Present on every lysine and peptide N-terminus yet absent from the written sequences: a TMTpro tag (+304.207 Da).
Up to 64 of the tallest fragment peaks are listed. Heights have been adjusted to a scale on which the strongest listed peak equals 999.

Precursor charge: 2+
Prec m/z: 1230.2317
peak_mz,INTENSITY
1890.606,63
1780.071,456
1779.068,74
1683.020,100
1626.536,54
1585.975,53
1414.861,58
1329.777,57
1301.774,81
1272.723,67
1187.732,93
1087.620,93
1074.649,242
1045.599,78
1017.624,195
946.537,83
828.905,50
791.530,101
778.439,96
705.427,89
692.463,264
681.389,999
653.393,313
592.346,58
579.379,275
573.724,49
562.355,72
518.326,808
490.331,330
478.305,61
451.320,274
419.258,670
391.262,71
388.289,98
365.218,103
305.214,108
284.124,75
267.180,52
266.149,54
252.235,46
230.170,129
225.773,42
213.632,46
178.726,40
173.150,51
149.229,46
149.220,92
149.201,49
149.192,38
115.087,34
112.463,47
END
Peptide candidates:
1. NVYPPAVLNLGPEVIQK (very strong, 99%)
Modifications: only the fixed ones
Bond coverage: 14 of 16
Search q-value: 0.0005
From protein: BPI fold-containing family B member 1 (Bpifb1, Q61114)
Organism: Mus musculus
Neutral mass: 2458.449 Da
Order not shown by the fragments: P5-A6, P12-E13
Identified fragments: 266.15 internal PPA, 284.12 internal GPE, 305.21 tag ion, 365.22 internal PPAV, 391.26 a1, 419.26 b1, 451.32 y1, 478.31 internal PPAVL, 490.33 a2, 518.33 b2, 562.36 y2-NH3, 579.38 y2, 592.35 internal PPAVLN, 653.39 a3, 681.39 b3, 692.46 y3, 778.44 b4, 791.53 y4, 946.54 b6, 1017.62 y6, 1045.60 b7, 1074.65 y7, 1187.73 y8, 1272.72 b9, 1301.77 y9, 1414.86 y10, 1779.07 y14

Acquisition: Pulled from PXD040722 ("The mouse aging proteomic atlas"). The sample was sourced from Mus musculus. Sample conditions: strain: C57BL/6J; genotype: wild type; mixed in run: ages 6, 15, 24 and 30 months. Enzyme used for proteolysis: trypsin. Measurements were performed with Orbitrap Fusion Lumos as the instrument.